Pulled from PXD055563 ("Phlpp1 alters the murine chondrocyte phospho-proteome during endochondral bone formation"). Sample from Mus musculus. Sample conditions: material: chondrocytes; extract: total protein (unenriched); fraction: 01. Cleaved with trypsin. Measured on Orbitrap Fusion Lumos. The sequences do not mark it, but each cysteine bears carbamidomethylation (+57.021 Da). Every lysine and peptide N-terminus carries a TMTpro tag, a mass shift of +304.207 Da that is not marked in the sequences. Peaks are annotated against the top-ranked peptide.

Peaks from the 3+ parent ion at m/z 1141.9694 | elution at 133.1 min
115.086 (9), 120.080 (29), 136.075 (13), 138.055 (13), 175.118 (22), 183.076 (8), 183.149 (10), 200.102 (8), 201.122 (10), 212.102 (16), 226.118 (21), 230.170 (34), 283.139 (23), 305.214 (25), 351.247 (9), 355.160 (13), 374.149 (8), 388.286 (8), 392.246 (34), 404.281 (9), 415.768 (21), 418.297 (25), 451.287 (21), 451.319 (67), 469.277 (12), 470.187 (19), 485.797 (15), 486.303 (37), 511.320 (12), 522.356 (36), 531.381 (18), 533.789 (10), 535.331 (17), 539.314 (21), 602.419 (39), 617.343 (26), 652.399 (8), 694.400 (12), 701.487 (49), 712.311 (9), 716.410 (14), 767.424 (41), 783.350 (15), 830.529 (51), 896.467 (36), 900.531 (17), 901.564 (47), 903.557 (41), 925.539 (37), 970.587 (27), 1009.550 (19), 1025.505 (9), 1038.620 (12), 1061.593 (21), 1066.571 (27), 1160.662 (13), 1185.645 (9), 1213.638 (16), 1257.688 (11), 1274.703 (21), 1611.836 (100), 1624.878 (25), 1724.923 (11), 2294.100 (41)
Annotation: 175.118 -> y(1) +R, 486.303 -> y(4) +PTL, 617.343 -> y(5) +M, 716.410 -> y(6) +V, 900.531 -> y(8) +AL, 1257.688 -> y(11) +DLE, 1611.836 -> y(14) +PQE, 1724.923 -> y(15) +L, 418.297 -> b(1) +L, 531.381 -> b(2) +L, 602.419 -> b(3) +A, 701.487 -> b(4) +V, 830.529 -> b(5) +E, 901.564 -> b(6) +A, 1061.593 -> b(7) +C, 1160.662 -> b(8) +V, 1274.703 -> b(9) +N, 469.277 -> y(4)-NH3, 355.160 -> int(PQE), 374.149 -> int(CVN), 470.187 -> int(PQED), 712.311 -> int(PQEDLE), 305.214 -> intact tag
Peptide: LLAVEACVNIAQLLPQEDLEALVMPTLR
How sure: 99%
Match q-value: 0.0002
Protein match: Serine/threonine-protein phosphatase 2A 65 kDa regulatory subunit A alpha isoform (Ppp2r1a, Q76MZ3)
Observed mass: 3422.886 Da
Residues the ladder does not order: I10-L13, P15-E17, D18-E20, A21-L22, P25-L27